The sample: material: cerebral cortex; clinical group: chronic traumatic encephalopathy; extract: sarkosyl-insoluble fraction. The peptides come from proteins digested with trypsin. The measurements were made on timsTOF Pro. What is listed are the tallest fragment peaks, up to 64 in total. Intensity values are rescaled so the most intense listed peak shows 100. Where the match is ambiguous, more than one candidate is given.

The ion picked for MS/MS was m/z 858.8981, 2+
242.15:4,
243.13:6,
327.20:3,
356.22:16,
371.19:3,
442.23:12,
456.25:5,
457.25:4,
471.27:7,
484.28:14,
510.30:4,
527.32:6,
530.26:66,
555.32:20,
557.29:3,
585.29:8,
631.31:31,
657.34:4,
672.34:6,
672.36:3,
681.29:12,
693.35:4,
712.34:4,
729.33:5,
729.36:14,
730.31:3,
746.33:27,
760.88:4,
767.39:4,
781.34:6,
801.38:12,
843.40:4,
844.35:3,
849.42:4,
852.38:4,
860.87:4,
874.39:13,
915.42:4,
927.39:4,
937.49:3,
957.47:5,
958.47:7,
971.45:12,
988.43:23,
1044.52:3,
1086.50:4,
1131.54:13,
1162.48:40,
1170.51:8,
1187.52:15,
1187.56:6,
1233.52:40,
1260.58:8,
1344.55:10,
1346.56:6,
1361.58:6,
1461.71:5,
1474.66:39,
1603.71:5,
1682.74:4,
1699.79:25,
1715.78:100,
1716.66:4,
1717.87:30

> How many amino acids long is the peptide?
14 residues long.

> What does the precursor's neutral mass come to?
The m/z less the proton mass (1.00728), all multiplied by 2, is 1715.782 Da.

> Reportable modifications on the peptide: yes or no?
Yes. Modification(s): propionamide on C6.

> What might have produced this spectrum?
1) IELQAC[Propionamide]NQDTPEER | secure

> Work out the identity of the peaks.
[(242.15, "int(LQ)"), (243.13, "b(2)"), (356.22, "b(3)"), (442.23, "int(ELQA)"), (484.28, "b(4)"), (527.32, "a(5)"), (530.26, "y(4)"), (555.32, "b(5)"), (631.31, "y(5)"), (681.29, "y(11)^2+"), (712.34, "b(6)-NH3"), (729.33, "y(12)-NH3^2+"), (729.36, "b(6)"), (746.33, "y(6)"), (843.40, "b(7)"), (874.39, "y(7)"), (971.45, "b(8)"), (988.43, "y(8)"), (1086.50, "b(9)"), (1162.48, "y(9)"), (1170.51, "b(10)-NH3"), (1187.52, "b(10)"), (1233.52, "y(10)"), (1344.55, "y(11)-NH3"), (1361.58, "y(11)"), (1474.66, "y(12)"), (1603.71, "y(13)")]

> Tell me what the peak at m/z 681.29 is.
mz=681.29; ion=y(11)^2+; description=the last 11 residues (QACNQDTPEER), charge 2+

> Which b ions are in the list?
b2, b3, b4, b5, b6, b7, b8, b9 and b10.